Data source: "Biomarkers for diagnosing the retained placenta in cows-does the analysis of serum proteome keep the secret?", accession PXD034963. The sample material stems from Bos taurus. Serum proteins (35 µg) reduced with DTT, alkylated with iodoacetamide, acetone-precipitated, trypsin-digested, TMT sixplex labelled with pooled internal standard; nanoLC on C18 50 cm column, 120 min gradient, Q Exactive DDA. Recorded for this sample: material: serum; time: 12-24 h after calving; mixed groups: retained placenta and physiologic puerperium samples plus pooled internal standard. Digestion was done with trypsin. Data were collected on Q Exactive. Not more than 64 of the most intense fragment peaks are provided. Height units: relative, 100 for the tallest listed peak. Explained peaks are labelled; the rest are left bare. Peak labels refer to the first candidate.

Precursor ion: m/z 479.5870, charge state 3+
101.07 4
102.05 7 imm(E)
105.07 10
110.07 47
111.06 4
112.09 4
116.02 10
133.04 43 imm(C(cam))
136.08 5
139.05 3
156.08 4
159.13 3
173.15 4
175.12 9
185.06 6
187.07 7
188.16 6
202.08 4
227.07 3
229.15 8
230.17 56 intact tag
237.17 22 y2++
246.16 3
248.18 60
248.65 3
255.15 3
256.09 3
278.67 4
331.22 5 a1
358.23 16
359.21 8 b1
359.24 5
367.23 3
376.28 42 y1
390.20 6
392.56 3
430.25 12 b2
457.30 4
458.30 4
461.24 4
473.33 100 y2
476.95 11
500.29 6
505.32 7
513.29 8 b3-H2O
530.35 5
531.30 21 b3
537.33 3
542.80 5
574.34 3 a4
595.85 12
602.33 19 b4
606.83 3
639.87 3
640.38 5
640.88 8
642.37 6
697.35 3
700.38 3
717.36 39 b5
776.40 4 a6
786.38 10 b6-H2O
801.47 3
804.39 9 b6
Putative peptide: [+229.1629]-EATADSC[+57.0215]PK[+229.1629]
Chance of being right: 0.99
PTMs: a TMT 6/10/11-plex tag on the N-terminus, carbamidomethylation on C7 and a TMT 6/10/11-plex tag on K9
Bonds covered: 8 of 8
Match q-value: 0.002
Precursor neutral mass: 1435.739 Da